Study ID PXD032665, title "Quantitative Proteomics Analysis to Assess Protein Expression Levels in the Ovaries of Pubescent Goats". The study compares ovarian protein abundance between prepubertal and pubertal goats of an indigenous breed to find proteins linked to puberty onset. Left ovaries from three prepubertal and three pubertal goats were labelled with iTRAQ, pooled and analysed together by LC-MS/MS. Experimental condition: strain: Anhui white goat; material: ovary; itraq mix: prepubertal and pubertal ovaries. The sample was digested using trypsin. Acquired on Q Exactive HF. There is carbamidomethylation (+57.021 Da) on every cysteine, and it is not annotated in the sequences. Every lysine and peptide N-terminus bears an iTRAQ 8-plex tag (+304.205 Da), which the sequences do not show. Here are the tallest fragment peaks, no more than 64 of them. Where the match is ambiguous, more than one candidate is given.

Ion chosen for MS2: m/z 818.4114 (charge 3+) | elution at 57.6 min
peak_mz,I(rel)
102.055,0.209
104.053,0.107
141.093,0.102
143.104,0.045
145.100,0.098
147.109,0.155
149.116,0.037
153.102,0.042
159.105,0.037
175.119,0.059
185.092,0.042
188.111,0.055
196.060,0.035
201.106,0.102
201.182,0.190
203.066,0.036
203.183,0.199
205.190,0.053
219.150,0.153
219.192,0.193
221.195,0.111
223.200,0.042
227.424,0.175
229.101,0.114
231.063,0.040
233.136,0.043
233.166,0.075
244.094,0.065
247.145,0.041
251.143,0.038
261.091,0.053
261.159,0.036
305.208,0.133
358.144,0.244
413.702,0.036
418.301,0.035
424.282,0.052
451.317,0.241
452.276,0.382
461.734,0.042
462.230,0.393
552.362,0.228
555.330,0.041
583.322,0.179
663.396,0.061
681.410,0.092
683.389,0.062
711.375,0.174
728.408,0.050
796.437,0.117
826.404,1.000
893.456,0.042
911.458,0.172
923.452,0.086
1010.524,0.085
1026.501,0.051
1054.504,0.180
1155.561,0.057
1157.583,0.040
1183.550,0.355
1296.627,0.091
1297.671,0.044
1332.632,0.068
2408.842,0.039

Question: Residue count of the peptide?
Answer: 15 residues in total.

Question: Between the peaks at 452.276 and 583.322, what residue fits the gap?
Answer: Gap of 131.046 observed, consistent with residue mass 131.040 for methionine (M).

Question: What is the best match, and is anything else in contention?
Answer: FMQDPMEIFVDDETK, probability 0.99

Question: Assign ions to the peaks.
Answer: [(451.317, "y1"), (552.362, "y2"), (681.410, "y3"), (796.437, "y4"), (911.458, "y5"), (1010.524, "y6"), (1157.583, "y7"), (452.276, "b1"), (583.322, "b2"), (711.375, "b3"), (826.404, "b4"), (923.452, "b5"), (1054.504, "b6"), (1183.550, "b7"), (1296.627, "b8"), (663.396, "y3-H2O"), (893.456, "y5-H2O"), (424.282, "a1"), (555.330, "a2"), (683.389, "a3"), (1026.501, "a6"), (201.106, "internal PM-CO"), (219.150, "internal FV-CO"), (229.101, "internal PM"), (233.166, "internal IF-CO"), (244.094, "internal QD"), (247.145, "internal FV"), (261.091, "internal ME"), (261.159, "internal IF"), (358.144, "internal PME"), (102.055, "E immonium"), (104.053, "M immonium")]

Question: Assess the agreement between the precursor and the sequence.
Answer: Error +0.3 ppm vs. calculated m/z 818.4111.

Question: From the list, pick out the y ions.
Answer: y1, y2, y3, y4, y5, y6 and y7.

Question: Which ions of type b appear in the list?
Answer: b1, b2, b3, b4, b5, b6, b7 and b8.

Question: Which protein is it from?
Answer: Spliceosome RNA helicase DDX39B (DDX39B, A0A452DQY2), residues 242 to 256.